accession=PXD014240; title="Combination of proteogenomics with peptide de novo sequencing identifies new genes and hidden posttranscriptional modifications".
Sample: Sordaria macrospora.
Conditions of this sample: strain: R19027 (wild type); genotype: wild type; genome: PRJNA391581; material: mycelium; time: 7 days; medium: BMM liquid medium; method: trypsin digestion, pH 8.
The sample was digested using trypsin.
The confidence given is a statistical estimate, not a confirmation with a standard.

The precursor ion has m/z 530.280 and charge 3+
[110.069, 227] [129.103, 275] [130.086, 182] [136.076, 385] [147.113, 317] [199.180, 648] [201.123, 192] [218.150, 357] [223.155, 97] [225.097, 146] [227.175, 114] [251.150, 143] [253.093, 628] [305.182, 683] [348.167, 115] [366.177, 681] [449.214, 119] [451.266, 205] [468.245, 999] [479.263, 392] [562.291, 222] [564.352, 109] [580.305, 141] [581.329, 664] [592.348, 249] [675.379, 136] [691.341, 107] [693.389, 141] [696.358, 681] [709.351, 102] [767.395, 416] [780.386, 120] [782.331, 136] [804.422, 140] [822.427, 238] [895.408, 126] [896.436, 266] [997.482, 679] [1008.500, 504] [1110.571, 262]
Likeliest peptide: LLDHLTEADLYSAK, probability 0.99
Modified residues: none
Share of listed intensity explained: 87%
Bond coverage: 11 of 13
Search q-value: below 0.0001
From protein: Uncharacterized protein (SMACR_05521, A0A8S8ZW50)
Neutral mass: 1587.818 Da
Order taken from the database: D3-H4
Explained peaks: y1 = 147.113, y2 = 218.150, y3 = 305.182, y4 = 468.245, y5 = 581.329, y6 = 696.358, y7 = 767.395, y8 = 896.436, y9 = 997.482, y10 = 1110.571, b2 = 227.175, b4 = 479.263, b5 = 592.348, b6 = 693.389, b9 = 1008.500, y1-H2O = 129.103, y1-NH3 = 130.086, y2-NH3 = 201.123, b6-H2O = 675.379, b7-H2O = 804.422, a2 = 199.180, a4 = 451.266, a5 = 564.352, int HL-CO = 223.155, int DH-CO = 225.097, int HL = 251.150, int DH = 253.093, int LDH = 366.177, imm. Y = 136.076